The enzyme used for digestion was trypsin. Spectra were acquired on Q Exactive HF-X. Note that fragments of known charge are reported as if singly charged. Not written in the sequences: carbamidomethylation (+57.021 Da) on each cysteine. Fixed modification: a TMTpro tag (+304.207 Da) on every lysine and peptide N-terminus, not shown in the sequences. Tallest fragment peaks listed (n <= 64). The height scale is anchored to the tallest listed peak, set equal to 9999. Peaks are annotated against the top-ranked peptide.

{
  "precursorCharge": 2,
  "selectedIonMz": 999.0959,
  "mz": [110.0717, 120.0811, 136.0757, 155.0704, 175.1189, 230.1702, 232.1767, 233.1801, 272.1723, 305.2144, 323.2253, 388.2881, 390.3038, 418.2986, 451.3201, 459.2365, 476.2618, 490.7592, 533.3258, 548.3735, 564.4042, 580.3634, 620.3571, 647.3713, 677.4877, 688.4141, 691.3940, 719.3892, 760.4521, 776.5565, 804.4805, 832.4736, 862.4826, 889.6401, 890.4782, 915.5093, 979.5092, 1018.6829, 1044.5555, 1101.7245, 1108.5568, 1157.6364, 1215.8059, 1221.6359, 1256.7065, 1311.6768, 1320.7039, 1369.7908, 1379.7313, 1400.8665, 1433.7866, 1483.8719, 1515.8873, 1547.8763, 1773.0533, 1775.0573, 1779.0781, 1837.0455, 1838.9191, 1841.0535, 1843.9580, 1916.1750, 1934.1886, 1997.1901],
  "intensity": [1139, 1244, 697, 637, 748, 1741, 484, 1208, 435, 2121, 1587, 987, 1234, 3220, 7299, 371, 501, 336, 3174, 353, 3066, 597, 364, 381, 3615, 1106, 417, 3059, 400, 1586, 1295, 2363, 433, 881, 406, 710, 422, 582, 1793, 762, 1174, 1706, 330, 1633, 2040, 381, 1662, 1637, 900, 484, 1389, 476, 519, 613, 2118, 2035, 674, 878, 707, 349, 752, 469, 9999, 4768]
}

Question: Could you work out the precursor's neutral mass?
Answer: (m/z − 1.00728) × 2 = 1996.177 Da.

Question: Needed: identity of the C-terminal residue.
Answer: The residue is lysine (K).

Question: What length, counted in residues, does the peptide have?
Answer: The peptide is 12 residues long.

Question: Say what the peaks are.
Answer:
451.3201 → y1
564.4042 → y2
677.4877 → y3
776.5565 → y4
889.6401 → y5
1018.6829 → y6
418.2986 → b1
533.3258 → b2
719.3892 → b4
832.4736 → b5
979.5092 → b6
1108.5568 → b7
1221.6359 → b8
1320.7039 → b9
1433.7866 → b10
1101.7245 → y7-CH4SO
1400.8665 → y10-CH4SO
1515.8873 → y11-CH4SO
915.5093 → b6-CH4SO
1044.5555 → b7-CH4SO
1157.6364 → b8-CH4SO
1256.7065 → b9-CH4SO
1369.7908 → b10-CH4SO
390.3038 → a1
691.3940 → a4
804.4805 → a5
1997.1901 → precursor
305.2144 → intact tag

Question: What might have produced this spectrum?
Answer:
1. IDGEIM[Oxidation]ELVLIK | confident, 99%